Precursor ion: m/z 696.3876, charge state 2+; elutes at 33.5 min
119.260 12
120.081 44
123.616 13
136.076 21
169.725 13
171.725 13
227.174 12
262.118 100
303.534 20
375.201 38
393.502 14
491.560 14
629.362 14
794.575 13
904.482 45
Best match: FNLIFQTNIGPK (confidence 90%)
Elemental formula: C66H102N16O17 | Matched intensity: 66% | Cleavages seen: 4 of 11 | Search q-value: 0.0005 | Organism: Anncaliia algerae | Neutral mass: 1390.761 Da
Labelled peaks:
- 629.36: y6+
- 904.48: y8+
- 262.12: b2+
- 375.20: b3+
- 227.17: int LI
- 120.08: imm F

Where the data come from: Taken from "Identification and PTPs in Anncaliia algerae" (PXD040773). Organism(s): Anncaliia algerae. The sample: material: purified polar tubes from germinated spores; extract: sequential extract: 2.5% SDS, then 2.5% SDS with 100 mM DTT. Protein digestion was performed with trypsin. The measurements used Q Exactive HF as the mass spectrometer and HCD for fragmentation.